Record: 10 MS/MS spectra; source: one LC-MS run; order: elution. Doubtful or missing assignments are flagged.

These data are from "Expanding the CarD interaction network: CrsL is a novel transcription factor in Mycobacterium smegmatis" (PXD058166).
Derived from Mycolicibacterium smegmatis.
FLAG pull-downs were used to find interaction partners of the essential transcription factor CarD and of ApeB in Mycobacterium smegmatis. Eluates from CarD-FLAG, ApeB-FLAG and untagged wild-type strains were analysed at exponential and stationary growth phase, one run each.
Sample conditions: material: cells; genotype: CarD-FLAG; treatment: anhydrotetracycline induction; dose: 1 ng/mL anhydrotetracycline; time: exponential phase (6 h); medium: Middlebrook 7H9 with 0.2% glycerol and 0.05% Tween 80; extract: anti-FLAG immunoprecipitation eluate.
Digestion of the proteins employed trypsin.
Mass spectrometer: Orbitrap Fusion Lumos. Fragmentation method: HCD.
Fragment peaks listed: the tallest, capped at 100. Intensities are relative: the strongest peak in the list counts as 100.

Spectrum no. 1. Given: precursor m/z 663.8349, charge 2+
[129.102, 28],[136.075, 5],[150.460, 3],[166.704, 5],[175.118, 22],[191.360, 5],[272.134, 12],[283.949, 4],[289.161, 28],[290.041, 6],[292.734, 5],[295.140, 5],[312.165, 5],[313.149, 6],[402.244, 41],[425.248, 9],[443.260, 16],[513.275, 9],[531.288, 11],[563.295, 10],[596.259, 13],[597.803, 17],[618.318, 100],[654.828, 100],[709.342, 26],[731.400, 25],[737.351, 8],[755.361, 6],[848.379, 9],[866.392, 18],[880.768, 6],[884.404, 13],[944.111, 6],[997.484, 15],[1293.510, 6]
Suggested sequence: NSKIEISELNR + an aluminium ion in place of three protons (+23.958 Da) (site open) [0.90]
Source protein: Keratin, type II cytoskeletal 1 (KRT1, P04264)
Marked peaks:
- 618.318: y5
- 654.828: precursor-H2O++
- 402.244: y3
- 289.161: y2
- 709.342: b6
- 731.400: y6
- 175.118: y1
- 866.392: y7-H2O
- 597.803: y10-H2O++
- 443.260: b4
- 997.484: y8
- 884.404: y7
- 596.259: b5
- 272.134: y2-NH3
- 531.288: y4
- 563.295: y9++
- 513.275: y4-H2O
- 425.248: b4-H2O
- 313.149: b3-NH3
- 312.165: b3-H2O

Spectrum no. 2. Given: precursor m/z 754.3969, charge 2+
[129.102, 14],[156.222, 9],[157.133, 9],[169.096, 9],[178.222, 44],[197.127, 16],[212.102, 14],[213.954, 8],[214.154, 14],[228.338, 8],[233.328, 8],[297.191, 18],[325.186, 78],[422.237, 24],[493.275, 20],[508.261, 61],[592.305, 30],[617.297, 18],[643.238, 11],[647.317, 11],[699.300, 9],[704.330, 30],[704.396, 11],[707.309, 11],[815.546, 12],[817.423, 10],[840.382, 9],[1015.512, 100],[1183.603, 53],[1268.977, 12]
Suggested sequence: [+26.0157]-LGQPAPTLSGGEAQR [0.90]
Source protein: UvrABC system protein A (uvrA, A0QYW4)
Marked peaks:
- 1015.512: y10
- 325.186: b3
- 508.261: y10++
- 1183.603: y12
- 592.305: y12++
- 704.330: y7
- 422.237: b4
- 493.275: b5
- 297.191: a3
- 617.297: y6
- 197.127: b2
- 169.096: internal PA

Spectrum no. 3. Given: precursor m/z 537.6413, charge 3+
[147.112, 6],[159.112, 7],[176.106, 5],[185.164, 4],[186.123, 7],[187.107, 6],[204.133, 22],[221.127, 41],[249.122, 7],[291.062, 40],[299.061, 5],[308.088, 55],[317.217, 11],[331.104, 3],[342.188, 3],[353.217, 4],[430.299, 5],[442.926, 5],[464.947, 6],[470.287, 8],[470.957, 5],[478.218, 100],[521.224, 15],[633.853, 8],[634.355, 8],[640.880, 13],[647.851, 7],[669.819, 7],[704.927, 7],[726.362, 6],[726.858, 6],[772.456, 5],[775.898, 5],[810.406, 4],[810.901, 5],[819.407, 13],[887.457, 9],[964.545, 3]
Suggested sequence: SDKLN[-17.0265]GLKENVIIGK [0.65]; anything else [0.35]
Marked peaks:
- 204.133: y2
- 640.880: y12++
- 317.217: y3
- 470.287: y13+++
- 186.123: y2-H2O
- 159.112: y3++
- 704.927: y13++
- 647.851: b12++
- 187.107: y2-NH3
- 147.112: y1
- 772.456: y7
- 430.299: y4

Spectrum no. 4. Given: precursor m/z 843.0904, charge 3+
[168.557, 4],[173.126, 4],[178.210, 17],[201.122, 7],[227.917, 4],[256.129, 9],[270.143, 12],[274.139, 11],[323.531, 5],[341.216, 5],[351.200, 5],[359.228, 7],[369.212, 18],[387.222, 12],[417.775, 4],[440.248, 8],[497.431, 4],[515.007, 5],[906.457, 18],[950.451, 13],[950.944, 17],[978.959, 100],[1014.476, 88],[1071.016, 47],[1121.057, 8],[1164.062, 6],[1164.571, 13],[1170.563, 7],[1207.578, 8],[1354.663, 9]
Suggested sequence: ISSVLAGGSC[+57.0215]R[+14.0157]APSTYGGGLSVSSSR [0.35]; anything else [0.65]
Marked peaks:
- 978.959: y20++
- 1014.476: y21++
- 1071.016: y22++
- 906.457: y10
- 369.212: b4-H2O
- 1164.571: y24++ iso1
- 950.451: y19++
- 270.143: b3-H2O
- 387.222: b4
- 274.139: internal SSV
- 1354.663: y14
- 256.129: internal APS
- 1207.578: y25++
- 201.122: b2
- 359.228: a4
- 1170.563: y12
- 1164.062: y24++
- 341.216: internal VLAG
- 173.126: a2

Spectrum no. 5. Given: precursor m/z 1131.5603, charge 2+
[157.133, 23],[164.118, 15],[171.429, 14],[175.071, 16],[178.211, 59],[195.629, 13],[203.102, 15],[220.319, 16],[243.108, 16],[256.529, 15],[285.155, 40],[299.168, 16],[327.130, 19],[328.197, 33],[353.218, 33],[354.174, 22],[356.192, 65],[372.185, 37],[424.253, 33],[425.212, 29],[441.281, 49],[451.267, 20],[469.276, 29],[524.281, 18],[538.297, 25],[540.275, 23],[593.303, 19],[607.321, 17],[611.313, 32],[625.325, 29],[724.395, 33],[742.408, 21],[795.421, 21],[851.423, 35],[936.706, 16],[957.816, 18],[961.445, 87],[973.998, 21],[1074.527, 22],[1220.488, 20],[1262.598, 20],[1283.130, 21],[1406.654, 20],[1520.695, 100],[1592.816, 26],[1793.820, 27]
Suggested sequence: AIGGGLSSVGGGSSTIKYTTTSSSS [0.90]
Source protein: Keratin, type II cytoskeletal 6A (KRT6A, P02538)
Marked peaks:
- 1520.695: y16
- 961.445: y9
- 356.192: b5
- 441.281: a6
- 285.155: internal IGGG
- 328.197: a5
- 724.395: b9-H2O
- 625.325: b8-H2O
- 469.276: b6
- 1793.820: y19
- 1592.816: b18
- 538.297: b7-H2O
- 157.133: a2
- 1074.527: y10
- 742.408: b9
- 451.267: b6-H2O
- 1406.654: y14
- 1262.598: y12
- 299.168: b4
- 175.071: y2-H2O
- 203.102: internal TT

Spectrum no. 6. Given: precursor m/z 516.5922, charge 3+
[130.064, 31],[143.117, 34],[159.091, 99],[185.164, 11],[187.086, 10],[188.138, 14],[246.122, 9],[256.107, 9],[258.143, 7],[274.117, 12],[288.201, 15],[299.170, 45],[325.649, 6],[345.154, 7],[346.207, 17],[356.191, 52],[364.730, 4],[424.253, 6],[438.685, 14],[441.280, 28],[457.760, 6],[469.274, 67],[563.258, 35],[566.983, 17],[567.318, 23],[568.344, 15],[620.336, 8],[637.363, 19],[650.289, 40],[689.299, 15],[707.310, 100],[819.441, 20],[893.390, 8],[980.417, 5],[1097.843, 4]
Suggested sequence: [+57.0215]-LQGIVSWGSGC[+57.0215]AQK [0.75]; anything else [0.25]
Marked peaks:
- 707.310: y7
- 159.091: immonium W
- 469.274: b4
- 356.191: b3
- 299.170: b2
- 650.289: y6
- 563.258: y5
- 143.117: a1
- 441.280: a4
- 637.363: b6-H2O
- 346.207: y3
- 568.344: b5
- 689.299: y7-H2O
- 438.685: y8-NH3++
- 274.117: internal SW
- 256.107: internal SW-H2O
- 246.122: internal SW-CO
- 893.390: y8
- 258.143: y2-NH3
- 345.154: y7-H2O++
- 325.649: y6++
- 980.417: y9

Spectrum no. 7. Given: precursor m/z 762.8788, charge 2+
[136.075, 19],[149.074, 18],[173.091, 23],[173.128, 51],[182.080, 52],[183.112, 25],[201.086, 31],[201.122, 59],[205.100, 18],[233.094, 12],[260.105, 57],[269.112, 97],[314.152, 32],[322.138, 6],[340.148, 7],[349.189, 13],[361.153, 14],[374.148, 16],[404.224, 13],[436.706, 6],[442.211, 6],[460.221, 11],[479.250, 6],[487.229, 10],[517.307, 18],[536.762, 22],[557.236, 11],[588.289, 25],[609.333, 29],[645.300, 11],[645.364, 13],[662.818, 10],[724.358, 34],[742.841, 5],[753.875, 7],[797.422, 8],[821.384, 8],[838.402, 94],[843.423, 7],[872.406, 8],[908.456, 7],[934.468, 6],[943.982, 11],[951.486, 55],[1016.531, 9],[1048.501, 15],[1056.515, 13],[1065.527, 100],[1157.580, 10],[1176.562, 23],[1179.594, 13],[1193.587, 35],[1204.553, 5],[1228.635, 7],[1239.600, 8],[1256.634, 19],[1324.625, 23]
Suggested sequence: VTMQNLNDRLASY [0.99]
Marked peaks:
- 1065.527: y9
- 269.112: y2
- 838.402: y7
- 201.122: b2
- 260.105: internal MQ
- 951.486: y8
- 182.080: y1
- 173.128: a2
- 1193.587: y10
- 724.358: y6
- 314.152: b3-H2O
- 609.333: y5
- 183.112: b2-H2O
- 588.289: y10-H2O++
- 1176.562: y10-NH3
- 1324.625: y11
- 536.762: b9++
- 1256.634: b11
- 136.075: immonium Y
- 205.100: internal TM-CO
- 374.148: internal MQN
- 1048.501: y9-NH3
- 361.153: internal TMQ
- 233.094: internal TM
- 557.236: b5-NH3
- 460.221: b4
- 487.229: internal MQNL
- 662.818: y11++
- 1239.600: b11-NH3
- 340.148: y3
- 1228.635: a11
- 753.875: precursor-H2O++
- 442.211: b4-H2O
- 322.138: y3-H2O

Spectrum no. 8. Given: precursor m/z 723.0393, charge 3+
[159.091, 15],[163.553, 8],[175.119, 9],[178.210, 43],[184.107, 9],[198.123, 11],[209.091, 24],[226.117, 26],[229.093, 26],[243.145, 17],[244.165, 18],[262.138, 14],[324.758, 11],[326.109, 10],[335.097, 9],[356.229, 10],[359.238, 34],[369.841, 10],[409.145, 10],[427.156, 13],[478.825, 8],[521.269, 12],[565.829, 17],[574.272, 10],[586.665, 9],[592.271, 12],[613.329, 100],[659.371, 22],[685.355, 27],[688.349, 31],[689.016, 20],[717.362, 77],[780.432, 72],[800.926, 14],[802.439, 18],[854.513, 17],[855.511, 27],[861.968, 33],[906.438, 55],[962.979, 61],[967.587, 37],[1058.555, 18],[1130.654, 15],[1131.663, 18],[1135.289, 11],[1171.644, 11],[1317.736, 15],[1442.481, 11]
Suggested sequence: unknown

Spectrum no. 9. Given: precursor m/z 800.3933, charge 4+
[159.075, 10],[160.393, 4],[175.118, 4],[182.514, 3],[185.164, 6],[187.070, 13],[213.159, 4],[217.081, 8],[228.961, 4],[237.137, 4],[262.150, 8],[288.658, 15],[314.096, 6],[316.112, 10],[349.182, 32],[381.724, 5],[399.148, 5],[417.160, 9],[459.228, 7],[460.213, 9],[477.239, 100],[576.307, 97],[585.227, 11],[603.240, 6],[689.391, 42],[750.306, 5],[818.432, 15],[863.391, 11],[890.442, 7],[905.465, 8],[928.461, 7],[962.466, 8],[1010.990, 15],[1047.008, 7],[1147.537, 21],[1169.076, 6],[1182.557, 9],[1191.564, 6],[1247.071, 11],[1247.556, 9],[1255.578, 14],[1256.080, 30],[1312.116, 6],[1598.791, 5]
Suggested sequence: DAETWFLSKTEELNKEVASN[+0.9840]SELVQSSR [0.60]; DAETWFLSKTEELN[+0.9840]KEVASNSELVQSSR [0.20]; anything else [0.20]
Marked peaks under the best match:
- 477.239: y4
- 576.307: y5
- 689.391: y6
- 349.182: y3
- 1256.080: b22++ iso1
- 1147.537: b20++
- 1010.990: b17++
- 818.432: y7
- 288.658: y5++
- 1255.578: b22++
- 187.070: b2
- 1247.071: b22-NH3++
- 585.227: b5-H2O
- 863.391: b7
- 316.112: b3
- 159.075: a2
- 417.160: b4
- 460.213: y4-NH3
- 262.150: y2
- 905.465: y8
- 217.081: internal SE
- 459.228: y4-H2O
- 603.240: b5
- 1312.116: b23++
- 185.164: internal LV-CO
- 399.148: b4-H2O
- 750.306: b6
- 175.118: y1
- 213.159: internal LV

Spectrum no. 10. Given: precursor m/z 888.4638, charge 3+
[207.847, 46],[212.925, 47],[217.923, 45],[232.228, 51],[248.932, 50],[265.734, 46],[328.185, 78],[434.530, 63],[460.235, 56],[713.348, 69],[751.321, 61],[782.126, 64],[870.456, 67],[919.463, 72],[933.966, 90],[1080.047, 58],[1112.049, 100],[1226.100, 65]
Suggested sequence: LVDIGEAVGIVAAQSIGEPGTQLTM[+15.9949]R with a sodium ion in place of a proton (+21.982 Da) (unlocalised) [0.25]; LVDIGEAVGIVAAQSIGEP[+15.9949]GTQLTMR + a sodium ion in place of a proton (+21.982 Da) (site open) [0.15]; anything else [0.60]
Marked peaks under the best match:
- 1112.049: y22++
- 933.966: y18++
- 328.185: b3
- 919.463: y8
- 1226.100: y24++
- 1080.047: y22-CH4SO++
- 460.235: y8++